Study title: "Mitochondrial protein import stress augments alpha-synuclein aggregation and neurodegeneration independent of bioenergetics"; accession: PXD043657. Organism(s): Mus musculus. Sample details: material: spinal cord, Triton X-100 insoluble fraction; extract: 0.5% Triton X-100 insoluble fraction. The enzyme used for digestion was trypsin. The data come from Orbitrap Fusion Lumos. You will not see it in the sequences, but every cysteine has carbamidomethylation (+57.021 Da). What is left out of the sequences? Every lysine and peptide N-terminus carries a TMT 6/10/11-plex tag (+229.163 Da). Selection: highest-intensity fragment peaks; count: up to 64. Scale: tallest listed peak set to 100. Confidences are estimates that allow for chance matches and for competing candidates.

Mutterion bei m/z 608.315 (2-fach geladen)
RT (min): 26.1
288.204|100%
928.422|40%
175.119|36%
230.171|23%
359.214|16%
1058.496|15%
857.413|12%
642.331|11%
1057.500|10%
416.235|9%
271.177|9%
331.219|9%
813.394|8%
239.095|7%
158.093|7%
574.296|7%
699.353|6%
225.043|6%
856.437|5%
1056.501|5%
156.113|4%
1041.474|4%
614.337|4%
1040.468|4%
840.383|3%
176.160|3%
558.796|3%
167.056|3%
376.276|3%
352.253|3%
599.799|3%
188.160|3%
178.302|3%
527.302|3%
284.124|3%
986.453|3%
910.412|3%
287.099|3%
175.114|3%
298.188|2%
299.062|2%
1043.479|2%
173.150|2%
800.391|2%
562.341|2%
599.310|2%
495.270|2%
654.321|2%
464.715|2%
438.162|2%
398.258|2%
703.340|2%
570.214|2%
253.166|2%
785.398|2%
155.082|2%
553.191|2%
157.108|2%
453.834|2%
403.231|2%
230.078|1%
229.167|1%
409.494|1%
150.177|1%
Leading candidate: EGPEGNDIR [firm, 99%]
PTMs: only the fixed ones; Formula: C47[13C]4H83N14[15N]O19; Matched intensity: 73%; Bond coverage: 8 of 8; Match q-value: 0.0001; Measured neutral mass: 1214.615 Da; Order not fixed by the main ion series: none
Identified fragments:
175.119: y(1)
288.204: y(2)
403.231: y(3)
574.296: y(5)
703.340: y(6)
800.391: y(7)
857.413: y(8)
359.214: b(1)
416.235: b(2)
642.331: b(4)
699.353: b(5)
813.394: b(6)
928.422: b(7)
157.108: y(1)-H2O
158.093: y(1)-NH3
271.177: y(2)-NH3
840.383: y(8)-NH3
910.412: b(7)-H2O
331.219: a(1)
614.337: a(4)
785.398: a(6)
599.310: prec-H2O 2+
599.799: prec-NH3 2+
155.082: int GP
230.078: int ND
284.124: int GPE
287.099: int GND
230.171: intact tag